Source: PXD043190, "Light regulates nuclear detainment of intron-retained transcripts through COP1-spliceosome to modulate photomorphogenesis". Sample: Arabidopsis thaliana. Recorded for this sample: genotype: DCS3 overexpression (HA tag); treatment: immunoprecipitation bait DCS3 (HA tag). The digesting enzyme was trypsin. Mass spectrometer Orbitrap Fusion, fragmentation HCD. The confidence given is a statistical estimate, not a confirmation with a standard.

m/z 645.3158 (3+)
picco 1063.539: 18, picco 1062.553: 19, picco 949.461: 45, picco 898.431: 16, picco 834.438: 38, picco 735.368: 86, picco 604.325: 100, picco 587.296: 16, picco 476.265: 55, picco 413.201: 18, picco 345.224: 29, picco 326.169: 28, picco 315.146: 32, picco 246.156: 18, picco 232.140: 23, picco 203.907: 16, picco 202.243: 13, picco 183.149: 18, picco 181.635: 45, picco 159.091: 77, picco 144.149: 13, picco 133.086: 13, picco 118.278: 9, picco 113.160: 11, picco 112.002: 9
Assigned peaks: 604.325 = y5 | 735.368 = y6 | 159.091 = imm(W) | 476.265 = y4 | 949.461 = y8 | 834.438 = y7 | 315.146 = b3 | 345.224 = y3 | 326.169 = int PLD | 232.140 = y2 | 1062.553 = y9 | 587.296 = y5-NH3
Call: GAWMELSPLDVMQMLGR
Estimated probability: 99%
Runners-up: none found
Elemental formula: C84H136N22O24S3
Cleavages seen: 9 of 16
Order taken from the database: G1-W3, M4-P8, G16-R17